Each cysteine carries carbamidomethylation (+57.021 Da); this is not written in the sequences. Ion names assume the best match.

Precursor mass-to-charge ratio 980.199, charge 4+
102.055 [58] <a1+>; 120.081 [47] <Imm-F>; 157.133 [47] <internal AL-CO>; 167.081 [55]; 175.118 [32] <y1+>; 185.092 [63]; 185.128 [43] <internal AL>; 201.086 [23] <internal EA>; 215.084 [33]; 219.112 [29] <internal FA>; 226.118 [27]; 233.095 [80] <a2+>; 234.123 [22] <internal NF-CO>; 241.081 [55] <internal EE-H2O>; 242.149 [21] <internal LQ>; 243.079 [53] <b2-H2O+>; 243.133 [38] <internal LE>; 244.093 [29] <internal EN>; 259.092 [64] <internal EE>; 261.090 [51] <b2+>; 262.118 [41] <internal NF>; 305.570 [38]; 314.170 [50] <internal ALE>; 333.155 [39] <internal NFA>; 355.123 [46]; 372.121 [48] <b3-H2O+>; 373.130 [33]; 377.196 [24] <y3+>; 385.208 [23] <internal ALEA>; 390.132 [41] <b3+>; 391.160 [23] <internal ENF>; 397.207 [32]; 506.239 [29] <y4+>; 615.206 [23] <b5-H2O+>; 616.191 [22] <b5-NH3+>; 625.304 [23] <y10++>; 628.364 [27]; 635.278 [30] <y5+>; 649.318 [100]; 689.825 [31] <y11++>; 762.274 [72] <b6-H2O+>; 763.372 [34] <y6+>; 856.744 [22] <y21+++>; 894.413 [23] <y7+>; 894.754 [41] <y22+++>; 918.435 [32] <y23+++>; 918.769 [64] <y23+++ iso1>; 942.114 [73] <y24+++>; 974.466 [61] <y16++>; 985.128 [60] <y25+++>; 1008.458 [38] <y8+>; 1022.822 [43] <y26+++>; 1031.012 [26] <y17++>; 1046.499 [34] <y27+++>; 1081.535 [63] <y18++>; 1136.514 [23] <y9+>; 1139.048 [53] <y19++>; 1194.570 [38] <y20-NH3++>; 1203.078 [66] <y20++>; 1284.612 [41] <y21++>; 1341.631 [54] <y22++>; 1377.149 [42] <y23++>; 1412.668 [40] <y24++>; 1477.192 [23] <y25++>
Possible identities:
1) EMEENFALEAANYQDTIGRLQDEIQNMKEEMAR at M+1 [good]
Elemental formula: C163H258N46O60S3
Intensity explained: 83%
Measured neutral mass: 3916.767 Da (M+1 peak)
Residues whose order the peaks leave open: E1-M2, E4-F6, G18-D22, M31-A32

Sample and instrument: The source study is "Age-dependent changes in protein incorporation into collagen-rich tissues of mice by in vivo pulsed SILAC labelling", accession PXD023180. Species of origin: Mus musculus. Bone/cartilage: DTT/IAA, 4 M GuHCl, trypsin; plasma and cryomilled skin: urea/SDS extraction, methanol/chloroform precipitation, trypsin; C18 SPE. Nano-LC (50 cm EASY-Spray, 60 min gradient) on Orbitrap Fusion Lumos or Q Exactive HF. enzyme=trypsin. Acquired with HCD fragmentation.